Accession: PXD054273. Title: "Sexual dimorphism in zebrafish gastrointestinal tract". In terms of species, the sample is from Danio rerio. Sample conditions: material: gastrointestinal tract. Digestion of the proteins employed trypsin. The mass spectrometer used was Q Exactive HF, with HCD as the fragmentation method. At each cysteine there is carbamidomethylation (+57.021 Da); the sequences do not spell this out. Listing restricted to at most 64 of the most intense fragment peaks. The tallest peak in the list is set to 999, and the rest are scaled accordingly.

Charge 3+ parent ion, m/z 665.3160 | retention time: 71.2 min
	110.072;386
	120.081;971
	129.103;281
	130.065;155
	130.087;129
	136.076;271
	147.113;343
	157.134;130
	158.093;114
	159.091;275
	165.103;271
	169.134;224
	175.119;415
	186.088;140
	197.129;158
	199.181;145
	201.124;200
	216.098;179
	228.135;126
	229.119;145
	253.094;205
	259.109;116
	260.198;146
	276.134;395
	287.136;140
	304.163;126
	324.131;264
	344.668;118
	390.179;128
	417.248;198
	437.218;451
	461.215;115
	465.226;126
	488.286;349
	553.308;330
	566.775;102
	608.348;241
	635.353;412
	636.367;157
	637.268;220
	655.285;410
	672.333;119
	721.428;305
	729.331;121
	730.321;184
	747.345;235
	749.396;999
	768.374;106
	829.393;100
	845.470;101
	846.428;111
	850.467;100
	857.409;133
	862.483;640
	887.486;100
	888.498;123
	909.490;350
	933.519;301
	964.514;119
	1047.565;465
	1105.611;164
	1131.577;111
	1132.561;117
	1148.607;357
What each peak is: 147.113 -> y1 | 260.198 -> y2 | 608.348 -> y5 | 721.428 -> y6 | 850.467 -> y7 | 964.514 -> y8 | 253.094 -> b2 | 324.131 -> b3 | 437.218 -> b4 | 655.285 -> b5 | 768.374 -> b6 | 637.268 -> b10^2 | 129.103 -> y1-H2O | 130.087 -> y1-NH3 | 110.072 -> imm(H) | 120.081 -> imm(F) | 159.091 -> imm(W)
Possible peptides:
1. HDALW[Dioxidation]IDM[Oxidation]NEISNFIK, 90%
Modified residues: dioxidation on W5 and oxidation on M8; Theoretical neutral mass: 1992.9251 Da; Matched intensity: 32%; Bond coverage: 11 of 15; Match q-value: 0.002; Species: Danio rerio; Residues the ladder does not order: H1-D2, D7-M8, S12-F14